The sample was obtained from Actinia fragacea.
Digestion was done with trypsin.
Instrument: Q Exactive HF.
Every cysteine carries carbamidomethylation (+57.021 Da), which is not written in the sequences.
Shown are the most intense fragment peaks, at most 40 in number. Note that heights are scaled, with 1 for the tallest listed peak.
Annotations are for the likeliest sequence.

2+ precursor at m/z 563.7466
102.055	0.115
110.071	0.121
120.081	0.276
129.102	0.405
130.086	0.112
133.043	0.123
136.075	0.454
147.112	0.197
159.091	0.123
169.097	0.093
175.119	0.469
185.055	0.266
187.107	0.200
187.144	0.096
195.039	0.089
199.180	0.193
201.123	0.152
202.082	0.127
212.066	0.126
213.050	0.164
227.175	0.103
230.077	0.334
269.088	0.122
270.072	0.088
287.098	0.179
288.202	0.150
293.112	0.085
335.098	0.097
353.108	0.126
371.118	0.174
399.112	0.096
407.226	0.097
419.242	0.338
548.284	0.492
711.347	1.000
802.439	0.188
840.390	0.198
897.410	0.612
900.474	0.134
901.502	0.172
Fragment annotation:
ion	m/z
y1	175.119
y2	288.202
y3	419.242
y4	548.284
y5	711.347
y6	840.390
y7	897.410
b2	230.077
b3	287.098
b2-H2O	212.066
b2-NH3	213.050
b3-H2O	269.088
b3-NH3	270.072
b4-NH3	399.112
a2	202.082
internal EY	293.112
immonium E	102.055
immonium Y	136.075
Rank 1: DNGEYEMIR - confident
Mods: none
Elemental formula: C46H71N13O18S
Precursor mass error: +2.3 ppm
Matched intensity: 59%
Backbone bonds with an ion: 7 of 8
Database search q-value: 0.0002
Residues whose order the peaks leave open: D1-N2